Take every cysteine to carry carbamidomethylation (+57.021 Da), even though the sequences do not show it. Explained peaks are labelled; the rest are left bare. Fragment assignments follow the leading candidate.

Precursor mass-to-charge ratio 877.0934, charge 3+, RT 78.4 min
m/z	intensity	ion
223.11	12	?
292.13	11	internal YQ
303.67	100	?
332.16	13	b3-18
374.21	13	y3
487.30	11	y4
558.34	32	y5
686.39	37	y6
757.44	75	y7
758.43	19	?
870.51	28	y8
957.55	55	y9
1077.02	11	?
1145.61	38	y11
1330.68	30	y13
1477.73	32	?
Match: VSYQDSNETKFGQGMSLAQALQAR
How sure: very likely
Mods: none | Precursor error: -0.7 ppm | Intensity explained: 67% | Cleavages seen: 9 of 23 | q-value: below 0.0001 | Protein match: ATP-dependent DNA helicase (pcrA, A0AAX1K3J8) | Position in protein: 659-682 | Protein's organism: Streptococcus mutans | Observed mass: 2628.258 Da | Order not fixed by the main ion series: V1-F11, G12-Q13, G14-M15, Q22-R24

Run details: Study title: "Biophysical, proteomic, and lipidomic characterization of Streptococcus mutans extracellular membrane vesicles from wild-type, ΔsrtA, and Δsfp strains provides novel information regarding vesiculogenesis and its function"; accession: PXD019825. The sample originates from Streptococcus mutans serotype C. Cleaved with trypsin. Measured on Q Exactive HF.